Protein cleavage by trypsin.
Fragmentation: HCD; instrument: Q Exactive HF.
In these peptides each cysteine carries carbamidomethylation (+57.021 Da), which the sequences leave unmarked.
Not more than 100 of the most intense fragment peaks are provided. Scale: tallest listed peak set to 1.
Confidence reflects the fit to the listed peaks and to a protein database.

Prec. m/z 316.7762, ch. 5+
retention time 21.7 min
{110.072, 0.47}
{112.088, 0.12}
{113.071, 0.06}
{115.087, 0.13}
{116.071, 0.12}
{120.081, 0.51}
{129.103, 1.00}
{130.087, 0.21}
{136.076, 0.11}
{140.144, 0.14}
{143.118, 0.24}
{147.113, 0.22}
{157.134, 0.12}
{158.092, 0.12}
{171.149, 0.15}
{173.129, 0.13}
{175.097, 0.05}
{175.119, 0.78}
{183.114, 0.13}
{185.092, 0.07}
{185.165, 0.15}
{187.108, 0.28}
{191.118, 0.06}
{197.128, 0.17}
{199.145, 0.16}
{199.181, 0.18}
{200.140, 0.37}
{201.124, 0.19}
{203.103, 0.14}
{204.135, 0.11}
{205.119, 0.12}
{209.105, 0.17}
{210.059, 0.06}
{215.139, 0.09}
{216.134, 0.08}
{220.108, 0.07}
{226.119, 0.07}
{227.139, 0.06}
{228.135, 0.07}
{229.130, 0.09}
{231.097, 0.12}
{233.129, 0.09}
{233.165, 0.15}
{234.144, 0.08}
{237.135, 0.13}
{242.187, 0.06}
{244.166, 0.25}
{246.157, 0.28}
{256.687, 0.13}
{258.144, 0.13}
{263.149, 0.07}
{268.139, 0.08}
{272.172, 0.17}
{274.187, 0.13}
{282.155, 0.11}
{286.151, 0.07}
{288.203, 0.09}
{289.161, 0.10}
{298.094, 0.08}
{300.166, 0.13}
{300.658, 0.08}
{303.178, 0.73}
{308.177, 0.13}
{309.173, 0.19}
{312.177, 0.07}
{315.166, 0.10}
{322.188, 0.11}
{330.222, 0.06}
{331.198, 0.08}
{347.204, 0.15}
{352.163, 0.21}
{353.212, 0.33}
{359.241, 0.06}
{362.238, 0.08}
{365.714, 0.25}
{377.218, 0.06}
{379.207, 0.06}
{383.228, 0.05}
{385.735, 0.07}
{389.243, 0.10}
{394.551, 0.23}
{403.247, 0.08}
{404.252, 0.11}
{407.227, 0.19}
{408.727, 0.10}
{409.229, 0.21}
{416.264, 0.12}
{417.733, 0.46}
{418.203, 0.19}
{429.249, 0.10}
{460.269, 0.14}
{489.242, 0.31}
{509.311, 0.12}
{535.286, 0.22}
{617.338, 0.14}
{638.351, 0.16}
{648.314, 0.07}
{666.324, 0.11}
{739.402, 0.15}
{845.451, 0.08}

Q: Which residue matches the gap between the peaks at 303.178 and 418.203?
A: Spacing 115.025 -> asparagine (N) with deamidation, residue mass 115.027.

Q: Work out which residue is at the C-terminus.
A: R, that is, arginine.

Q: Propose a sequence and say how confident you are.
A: {"ALDVHAKDLKAN[+0.9840]GAR": "99%"}

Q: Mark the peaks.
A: Imm-H (110.07), Imm-R-NH3 (112.09), a_2 (157.13), y_1-NH3 (158.09), y_1 (175.12), y_2-NH3 (229.13), y_2 (246.16), y_3-NH3 (286.15), y_6-NH3 2+ (300.66), y_3 (303.18), y_6 2+ (309.17), internal-AKD (315.17), internal-DVH (352.16), y_7 2+ (365.71), y_11 3+ (394.55), y_4 (418.20), y_5 (489.24), y_6 (617.34), y_8 (845.45)

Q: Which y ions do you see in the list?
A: y1, y2, y3, y4, y5, y6, y7, y8 and y11.

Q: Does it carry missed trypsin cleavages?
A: Missed cleavage count: 2; located after K7 and K10.